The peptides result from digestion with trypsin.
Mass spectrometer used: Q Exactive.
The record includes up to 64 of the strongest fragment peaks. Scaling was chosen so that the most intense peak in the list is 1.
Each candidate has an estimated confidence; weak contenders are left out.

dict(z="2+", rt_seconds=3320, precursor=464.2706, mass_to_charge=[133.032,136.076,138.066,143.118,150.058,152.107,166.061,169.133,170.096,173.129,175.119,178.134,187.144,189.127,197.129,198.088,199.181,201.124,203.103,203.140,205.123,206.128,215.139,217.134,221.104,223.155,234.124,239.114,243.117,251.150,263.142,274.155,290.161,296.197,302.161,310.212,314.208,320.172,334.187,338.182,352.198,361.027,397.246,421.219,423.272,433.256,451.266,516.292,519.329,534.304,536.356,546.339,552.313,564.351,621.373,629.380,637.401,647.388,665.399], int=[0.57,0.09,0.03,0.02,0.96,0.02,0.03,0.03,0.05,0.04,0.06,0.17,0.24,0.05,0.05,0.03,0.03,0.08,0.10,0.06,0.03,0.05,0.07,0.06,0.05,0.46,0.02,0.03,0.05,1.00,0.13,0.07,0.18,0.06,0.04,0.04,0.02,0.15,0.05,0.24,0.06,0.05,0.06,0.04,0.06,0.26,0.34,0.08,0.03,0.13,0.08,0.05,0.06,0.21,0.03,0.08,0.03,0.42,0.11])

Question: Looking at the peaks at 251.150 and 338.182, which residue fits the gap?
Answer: The gap comes to 87.032. The residue that fits is serine (S), residue mass 87.032.

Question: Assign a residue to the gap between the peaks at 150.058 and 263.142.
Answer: Here the gap is 113.084, a match for leucine or isoleucine (L/I) with its residue mass of 113.084.

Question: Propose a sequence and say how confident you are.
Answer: {"HLSLLTIM": "99%"}

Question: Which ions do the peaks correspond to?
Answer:
m/z 150.058: y1
m/z 173.129: internal LS-CO
m/z 187.144: internal LT-CO
m/z 197.129: internal LT-H2O
m/z 201.124: internal LS
m/z 215.139: internal LT
m/z 217.134: b4-H2O++
m/z 223.155: a2
m/z 251.150: b2
m/z 263.142: y2
m/z 296.197: internal LSL-H2O
m/z 314.208: internal LSL
m/z 320.172: b3-H2O
m/z 338.182: b3
m/z 423.272: a4
m/z 433.256: b4-H2O
m/z 451.266: b4
m/z 536.356: a5
m/z 546.339: b5-H2O
m/z 564.351: b5
m/z 637.401: a6
m/z 647.388: b6-H2O
m/z 665.399: b6